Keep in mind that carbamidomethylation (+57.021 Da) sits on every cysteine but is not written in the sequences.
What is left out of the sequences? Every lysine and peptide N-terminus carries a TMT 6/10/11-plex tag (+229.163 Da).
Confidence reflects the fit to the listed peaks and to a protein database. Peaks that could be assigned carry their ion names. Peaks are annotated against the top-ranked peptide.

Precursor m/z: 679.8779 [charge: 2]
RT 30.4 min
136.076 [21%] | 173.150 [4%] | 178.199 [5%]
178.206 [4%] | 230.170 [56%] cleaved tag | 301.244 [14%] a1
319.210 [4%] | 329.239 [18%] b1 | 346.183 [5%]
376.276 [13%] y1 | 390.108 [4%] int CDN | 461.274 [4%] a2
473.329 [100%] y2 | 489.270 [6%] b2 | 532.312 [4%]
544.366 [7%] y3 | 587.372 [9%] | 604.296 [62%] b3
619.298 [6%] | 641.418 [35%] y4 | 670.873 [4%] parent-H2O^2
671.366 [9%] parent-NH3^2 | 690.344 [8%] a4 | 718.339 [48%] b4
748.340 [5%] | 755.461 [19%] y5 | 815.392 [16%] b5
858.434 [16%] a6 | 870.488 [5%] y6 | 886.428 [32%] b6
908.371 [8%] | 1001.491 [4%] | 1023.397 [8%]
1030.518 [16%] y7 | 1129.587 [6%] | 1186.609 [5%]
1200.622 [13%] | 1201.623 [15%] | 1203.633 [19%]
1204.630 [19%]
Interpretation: VCDNPAPK
Posterior probability: 99%
PTMs: only the fixed ones
Elemental formula: C53[13C]8H101N13[15N]2O17S
Calculated monoisotopic mass: 1357.7430 Da
Precursor mass error: -1.3 ppm
Matched intensity: 75%
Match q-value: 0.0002
Order taken from the database: none

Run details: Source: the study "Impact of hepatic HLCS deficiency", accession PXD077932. Organism of origin: Mus musculus. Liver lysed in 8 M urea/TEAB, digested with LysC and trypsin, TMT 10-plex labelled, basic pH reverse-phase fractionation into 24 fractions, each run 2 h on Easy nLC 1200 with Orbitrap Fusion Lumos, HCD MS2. The sample: run type: fraction series; material: liver; genotype: Hlcs floxed; time: 24 h fasted; tmt mix: eGFP-injected control and iCre-injected Hlcs liver knockout; fraction: 13. Proteolysis: trypsin. Acquisition: HCD on Orbitrap Fusion Lumos.